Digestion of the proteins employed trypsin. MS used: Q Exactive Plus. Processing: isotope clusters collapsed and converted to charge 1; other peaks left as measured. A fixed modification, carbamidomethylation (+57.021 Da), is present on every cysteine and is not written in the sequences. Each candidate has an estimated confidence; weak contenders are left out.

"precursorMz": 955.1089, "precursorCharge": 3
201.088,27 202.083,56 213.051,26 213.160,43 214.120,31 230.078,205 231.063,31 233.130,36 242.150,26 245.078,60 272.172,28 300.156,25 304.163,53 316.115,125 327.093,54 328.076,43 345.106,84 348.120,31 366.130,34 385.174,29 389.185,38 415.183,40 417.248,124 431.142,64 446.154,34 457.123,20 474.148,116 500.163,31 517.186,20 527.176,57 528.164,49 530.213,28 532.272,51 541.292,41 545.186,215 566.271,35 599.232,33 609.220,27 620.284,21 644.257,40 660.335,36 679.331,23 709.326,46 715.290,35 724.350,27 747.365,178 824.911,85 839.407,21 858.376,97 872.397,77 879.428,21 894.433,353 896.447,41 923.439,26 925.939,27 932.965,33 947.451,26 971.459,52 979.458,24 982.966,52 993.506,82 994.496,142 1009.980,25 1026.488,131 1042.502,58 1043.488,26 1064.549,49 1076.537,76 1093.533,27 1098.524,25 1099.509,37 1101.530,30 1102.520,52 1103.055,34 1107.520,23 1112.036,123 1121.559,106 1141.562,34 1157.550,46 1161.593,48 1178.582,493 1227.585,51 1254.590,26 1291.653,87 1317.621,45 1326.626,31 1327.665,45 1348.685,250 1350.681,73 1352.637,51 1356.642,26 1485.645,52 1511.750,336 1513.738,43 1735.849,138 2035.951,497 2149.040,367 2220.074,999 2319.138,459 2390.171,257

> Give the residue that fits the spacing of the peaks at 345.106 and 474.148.
Gap: 129.042 | Match: glutamate (E) | Residue mass: 129.043

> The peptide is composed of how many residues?
Number of residues: 27.

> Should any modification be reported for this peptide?
No reportable modification.

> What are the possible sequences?
1. NDDEAVALANDSHYGLGGAVFSQDIER: 99%

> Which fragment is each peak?
int(EA) at 201.088, a2 at 202.083, b2-NH3 at 213.051, b2 at 230.078, int(DD) at 231.063, int(AVA) at 242.150, int(DE) at 245.078, int(EAV) at 300.156, y2 at 304.163, int(DEA) at 316.115, b3-H2O at 327.093, b3-NH3 at 328.076, b3 at 345.106, int(DEAV) at 415.183, y3 at 417.248, int(DDEA) at 431.142, a4 at 446.154, b4-NH3 at 457.123, b4 at 474.148, b5-H2O at 527.176, b5-NH3 at 528.164, y4 at 532.272, b5 at 545.186, b6 at 644.257, y5 at 660.335, b7 at 715.290, y6 at 747.365, y15^2+ at 824.911, y7 at 894.433, y17^2+ at 925.939, y18^2+ at 982.966, y8 at 993.506, y19-NH3^2+ at 1009.980, y9 at 1064.549, y21-H2O^2+ at 1101.530, y10 at 1121.559, y11 at 1178.582, y12 at 1291.653, y25^2+ at 1317.621, y13 at 1348.685, y14 at 1511.750, y16 at 1735.849, y19 at 2035.951, y20 at 2149.040, y21 at 2220.074, y22 at 2319.138, y23 at 2390.171

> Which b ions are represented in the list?
b2, b3, b4, b5, b6 and b7.